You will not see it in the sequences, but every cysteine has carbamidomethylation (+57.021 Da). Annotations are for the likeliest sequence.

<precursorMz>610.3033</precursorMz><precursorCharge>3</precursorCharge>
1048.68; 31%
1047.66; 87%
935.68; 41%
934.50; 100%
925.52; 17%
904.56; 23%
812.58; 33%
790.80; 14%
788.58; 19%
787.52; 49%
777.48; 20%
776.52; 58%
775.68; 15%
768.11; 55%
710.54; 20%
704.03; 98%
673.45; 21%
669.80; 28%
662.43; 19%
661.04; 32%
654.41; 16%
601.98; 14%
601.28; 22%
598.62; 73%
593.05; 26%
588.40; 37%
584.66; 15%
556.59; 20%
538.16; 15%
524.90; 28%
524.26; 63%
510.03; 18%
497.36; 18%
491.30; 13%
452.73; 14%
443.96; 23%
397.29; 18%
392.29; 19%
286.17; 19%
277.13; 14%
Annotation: 662.43 = y6, 776.52 = y7, 904.56 = y8, 452.73 = y8^2+, 538.16 = y10^2+, 588.40 = y11^2+, 669.80 = y12^2+, 277.13 = b2, 392.29 = b3, 491.30 = b4, 654.41 = b5, 812.58 = b7, 925.52 = b8, 584.66 = b10^2+, 443.96 = y8-18^2+, 710.54 = y13-18^2+, 775.68 = b14-18^2+, 777.48 = y7 iso1
Match: LYDVYTGIQNGTLEDK (confidence 99%)
Calculated mass: 1827.8891 Da
Cleavages seen: 9 of 15
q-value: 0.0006

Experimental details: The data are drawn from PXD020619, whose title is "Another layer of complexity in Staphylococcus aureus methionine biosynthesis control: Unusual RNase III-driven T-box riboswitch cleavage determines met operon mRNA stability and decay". The specimen is from Staphylococcus aureus subsp. aureus str. Newman. Sample details: strain: Newman; material: cells; medium: chemically defined medium without methionine; treatment: methionine addition after methionine deprivation; dose: 10 mM methionine. Cleavage enzyme: trypsin. Fragment masses are of low resolution, good to about 0.5 m/z.